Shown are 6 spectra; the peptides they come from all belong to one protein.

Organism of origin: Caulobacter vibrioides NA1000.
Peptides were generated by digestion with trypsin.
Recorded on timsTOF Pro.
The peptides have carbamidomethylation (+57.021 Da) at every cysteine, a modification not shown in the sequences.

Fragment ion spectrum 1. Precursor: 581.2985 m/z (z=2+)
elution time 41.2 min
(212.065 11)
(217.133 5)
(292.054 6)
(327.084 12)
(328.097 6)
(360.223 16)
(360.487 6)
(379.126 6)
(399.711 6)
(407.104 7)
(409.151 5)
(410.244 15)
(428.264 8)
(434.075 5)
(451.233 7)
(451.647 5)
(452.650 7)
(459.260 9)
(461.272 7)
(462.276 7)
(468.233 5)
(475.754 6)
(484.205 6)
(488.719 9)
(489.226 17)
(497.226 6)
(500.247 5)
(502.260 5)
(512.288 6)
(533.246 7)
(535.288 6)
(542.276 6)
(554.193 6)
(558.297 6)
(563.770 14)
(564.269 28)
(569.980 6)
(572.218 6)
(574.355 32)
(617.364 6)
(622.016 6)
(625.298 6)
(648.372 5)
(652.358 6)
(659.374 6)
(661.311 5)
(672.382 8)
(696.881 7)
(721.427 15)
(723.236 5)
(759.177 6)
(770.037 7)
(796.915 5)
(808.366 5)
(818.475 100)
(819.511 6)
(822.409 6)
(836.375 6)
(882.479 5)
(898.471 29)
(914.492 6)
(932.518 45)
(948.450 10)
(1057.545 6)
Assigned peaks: 212.065 b2-H2O, 360.223 y4, 459.260 int. PFLT, 461.272 y5, 574.355 y6, 721.427 y7, 818.475 y8, 932.518 y9
Match: DNNPFLTAAAK, probability 99%

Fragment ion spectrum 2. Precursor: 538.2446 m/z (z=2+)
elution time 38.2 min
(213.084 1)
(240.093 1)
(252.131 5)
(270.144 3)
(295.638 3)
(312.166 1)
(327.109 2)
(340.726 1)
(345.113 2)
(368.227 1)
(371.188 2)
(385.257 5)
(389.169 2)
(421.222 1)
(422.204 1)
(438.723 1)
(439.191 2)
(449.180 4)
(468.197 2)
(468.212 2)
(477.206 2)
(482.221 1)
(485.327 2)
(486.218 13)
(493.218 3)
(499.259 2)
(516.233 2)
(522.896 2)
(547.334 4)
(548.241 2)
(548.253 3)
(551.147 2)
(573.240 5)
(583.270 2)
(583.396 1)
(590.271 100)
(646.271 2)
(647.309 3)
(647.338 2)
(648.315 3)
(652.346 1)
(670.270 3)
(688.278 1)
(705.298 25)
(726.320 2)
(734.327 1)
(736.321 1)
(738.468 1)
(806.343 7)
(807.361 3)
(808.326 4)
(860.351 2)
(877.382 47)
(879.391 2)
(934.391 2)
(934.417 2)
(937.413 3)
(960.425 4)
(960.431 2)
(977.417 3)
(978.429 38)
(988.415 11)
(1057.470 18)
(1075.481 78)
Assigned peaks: 213.084 int. DP, 252.131 b3-H2O, 270.144 b3, 295.638 y5^2, 371.188 b4, 439.191 y8^2, 468.212 b5-H2O, 486.218 b5, 493.218 y4, 573.240 y5-NH3, 583.270 b6, 590.271 y5, 705.298 y6, 806.343 y7, 860.351 y8-NH3, 877.382 y8, 960.425 y9-H2O, 978.429 y9, 1075.481 precursor
Match: PTATDPCSAR, probability 99%

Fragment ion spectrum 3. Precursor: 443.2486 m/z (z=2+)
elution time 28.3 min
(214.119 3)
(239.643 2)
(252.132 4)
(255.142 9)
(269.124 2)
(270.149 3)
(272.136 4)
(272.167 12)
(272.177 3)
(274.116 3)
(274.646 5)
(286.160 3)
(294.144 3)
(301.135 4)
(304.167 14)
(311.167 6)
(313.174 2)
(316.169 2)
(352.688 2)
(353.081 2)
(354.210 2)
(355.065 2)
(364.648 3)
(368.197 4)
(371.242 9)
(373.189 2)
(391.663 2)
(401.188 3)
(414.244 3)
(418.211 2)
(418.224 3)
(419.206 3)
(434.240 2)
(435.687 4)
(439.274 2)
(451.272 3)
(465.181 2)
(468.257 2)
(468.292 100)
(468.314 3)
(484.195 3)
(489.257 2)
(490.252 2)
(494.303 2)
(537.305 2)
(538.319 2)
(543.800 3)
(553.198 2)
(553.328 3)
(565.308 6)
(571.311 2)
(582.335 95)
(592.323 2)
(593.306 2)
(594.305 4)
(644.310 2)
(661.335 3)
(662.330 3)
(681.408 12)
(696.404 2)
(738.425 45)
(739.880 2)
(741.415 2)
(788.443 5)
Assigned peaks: 214.119 int. VN, 255.142 y2-NH3, 272.167 y2, 286.160 b3-H2O, 304.167 b3, 354.210 y3-NH3, 371.242 y3, 401.188 b4-NH3, 418.211 b4, 434.240 precursor-H2O^2, 451.272 y4-NH3, 468.292 y4, 565.308 y5-NH3, 582.335 y5, 681.408 y6, 738.425 y7
Match: FGVNPVPR, probability 99%

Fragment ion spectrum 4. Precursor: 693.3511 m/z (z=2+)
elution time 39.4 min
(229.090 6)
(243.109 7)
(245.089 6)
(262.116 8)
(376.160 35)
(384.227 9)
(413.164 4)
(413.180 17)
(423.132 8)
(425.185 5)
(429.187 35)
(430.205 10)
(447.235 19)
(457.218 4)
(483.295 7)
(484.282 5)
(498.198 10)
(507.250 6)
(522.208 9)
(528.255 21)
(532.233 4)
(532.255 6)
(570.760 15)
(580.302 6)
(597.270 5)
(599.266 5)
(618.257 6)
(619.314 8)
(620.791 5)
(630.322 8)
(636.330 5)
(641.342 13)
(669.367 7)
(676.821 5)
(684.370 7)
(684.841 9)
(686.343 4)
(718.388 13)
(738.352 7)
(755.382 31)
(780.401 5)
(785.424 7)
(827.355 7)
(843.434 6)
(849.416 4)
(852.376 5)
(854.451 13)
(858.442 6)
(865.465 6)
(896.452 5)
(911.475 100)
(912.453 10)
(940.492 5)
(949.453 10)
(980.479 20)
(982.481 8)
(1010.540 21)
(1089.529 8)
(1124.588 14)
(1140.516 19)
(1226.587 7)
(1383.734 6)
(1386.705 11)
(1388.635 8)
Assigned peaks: 243.109 y2, 245.089 b2-NH3, 262.116 b2, 376.160 b3, 384.227 int. GVNL, 429.187 y3, 447.235 y8-H2O^2, 457.218 b4-H2O, 528.255 y4, 532.255 b5, 641.342 y5, 684.841 precursor-NH3^2, 738.352 y6-NH3, 755.382 y6, 854.451 y7, 858.442 b8, 911.475 y8, 940.492 b9-NH3, 1010.540 y9, 1124.588 y10
Match: FNNVGVNLVWSH, probability 99%

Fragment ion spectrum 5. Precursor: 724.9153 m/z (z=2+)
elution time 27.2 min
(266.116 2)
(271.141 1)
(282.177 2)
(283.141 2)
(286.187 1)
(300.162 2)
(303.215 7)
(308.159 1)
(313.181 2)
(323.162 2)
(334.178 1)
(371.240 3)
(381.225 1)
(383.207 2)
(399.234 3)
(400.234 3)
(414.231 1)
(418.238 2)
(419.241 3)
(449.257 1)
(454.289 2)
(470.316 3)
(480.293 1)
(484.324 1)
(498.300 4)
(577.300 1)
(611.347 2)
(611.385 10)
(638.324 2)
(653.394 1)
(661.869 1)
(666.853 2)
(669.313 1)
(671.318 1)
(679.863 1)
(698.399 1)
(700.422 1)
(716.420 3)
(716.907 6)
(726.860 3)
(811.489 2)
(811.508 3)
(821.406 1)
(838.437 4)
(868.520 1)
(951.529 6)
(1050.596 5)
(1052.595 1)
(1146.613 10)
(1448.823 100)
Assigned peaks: 271.141 int. GNV, 283.141 b3-NH3, 286.187 y2-NH3, 300.162 b3, 303.215 y2, 334.178 int. LGY, 371.240 a4, 381.225 b4-H2O, 399.234 b4, 418.238 y3, 480.293 b5-H2O, 498.300 b5, 611.385 b6, 638.324 y5, 811.508 b8, 821.406 y7-NH3, 838.437 y7, 868.520 b9, 951.529 y8, 1050.596 y9, 1146.613 b11, 1448.823 precursor
Match: KGNVVLSLGYN[Deamidated]KR, probability 99%

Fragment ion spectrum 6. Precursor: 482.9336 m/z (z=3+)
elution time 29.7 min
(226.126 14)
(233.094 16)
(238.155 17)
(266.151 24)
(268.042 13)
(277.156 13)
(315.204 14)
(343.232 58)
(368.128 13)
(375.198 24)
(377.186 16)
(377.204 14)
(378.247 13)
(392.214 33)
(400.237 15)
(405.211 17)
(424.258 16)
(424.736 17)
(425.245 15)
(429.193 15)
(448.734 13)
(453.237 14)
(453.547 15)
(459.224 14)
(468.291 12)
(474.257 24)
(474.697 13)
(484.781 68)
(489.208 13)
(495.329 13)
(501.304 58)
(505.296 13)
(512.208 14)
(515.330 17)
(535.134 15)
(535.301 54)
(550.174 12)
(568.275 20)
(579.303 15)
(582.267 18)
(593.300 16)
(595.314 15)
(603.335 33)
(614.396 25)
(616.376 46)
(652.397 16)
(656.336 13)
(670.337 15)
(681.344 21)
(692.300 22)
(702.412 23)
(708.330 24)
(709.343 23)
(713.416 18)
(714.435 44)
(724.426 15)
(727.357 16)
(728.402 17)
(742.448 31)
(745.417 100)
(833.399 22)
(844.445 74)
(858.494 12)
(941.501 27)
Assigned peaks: 343.232 y3, 501.304 y5, 535.301 y10^2, 614.396 y6, 833.399 b7, 844.445 y8, 941.501 y9
Match: YTIKPDDISAPVK, probability 99%

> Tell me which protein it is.
TonB-dependent receptor (CCNA_02910, A0A0H3CBS1).

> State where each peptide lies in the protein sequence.
KGNVVLSLGYNKR (206-218), DNNPFLTAAAK (359-369), PTATDPCSAR (667-676), YTIKPDDISAPVK (843-855), FGVNPVPR (867-874), FNNVGVNLVWSH (885-896).

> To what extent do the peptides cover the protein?
67 out of 979 residues (7%).